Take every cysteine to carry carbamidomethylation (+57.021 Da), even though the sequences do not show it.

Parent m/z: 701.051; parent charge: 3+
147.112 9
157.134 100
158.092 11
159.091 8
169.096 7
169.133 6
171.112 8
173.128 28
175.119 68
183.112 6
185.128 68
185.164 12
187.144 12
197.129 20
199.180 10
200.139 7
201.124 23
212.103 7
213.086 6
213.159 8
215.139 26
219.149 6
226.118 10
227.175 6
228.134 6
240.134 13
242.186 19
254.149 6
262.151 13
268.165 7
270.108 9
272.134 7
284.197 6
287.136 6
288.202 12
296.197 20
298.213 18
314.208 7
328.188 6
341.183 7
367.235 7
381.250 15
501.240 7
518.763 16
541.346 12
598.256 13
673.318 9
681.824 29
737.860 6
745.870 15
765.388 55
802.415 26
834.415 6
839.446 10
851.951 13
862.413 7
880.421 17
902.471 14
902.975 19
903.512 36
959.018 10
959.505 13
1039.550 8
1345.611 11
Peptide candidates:
#1 AILTVLKPNDRDSFNLER 0.85
#2 anything else 0.15
Mods: none; Chemical formula: C92H153N27O29; Bonds covered: 10 of 17; Order not fixed by the main ion series: A1-I2, P8-D10, S13-E17
Annotation:
* 157.13 = a2
* 158.09 = y1-NH3
* 173.13 = int. TV-CO
* 175.12 = y1
* 183.11 = int. TV-H2O
* 185.13 = b2
* 185.16 = int. VL-CO
* 187.14 = int. LT-CO
* 197.13 = int. LT-H2O
* 199.18 = int. IL-CO
* 200.14 = int. NL-CO
* 201.12 = int. TV
* 212.10 = int. PN
* 213.16 = int. VL
* 215.14 = int. LT
* 227.18 = int. IL
* 228.13 = int. NL
* 242.19 = int. LK
* 272.13 = int. DR
* 287.14 = y2-NH3
* 296.20 = int. LTV-H2O
* 298.21 = b3
* 314.21 = int. LTV
* 381.25 = b4-H2O
* 518.76 = y8²⁺
* 598.26 = int. PNDRD
* 681.82 = y11²⁺
* 745.87 = y12²⁺
* 765.39 = y6
* 802.42 = y13²⁺
* 851.95 = y14²⁺
* 862.41 = y7-H2O
* 880.42 = y7
* 902.47 = y15²⁺
* 902.98 = y15²⁺ 13C
* 959.02 = y16²⁺
* 1345.61 = y11-NH3

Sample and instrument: The protein sample was treated with trypsin for digestion. How were the ions fragmented? By HCD.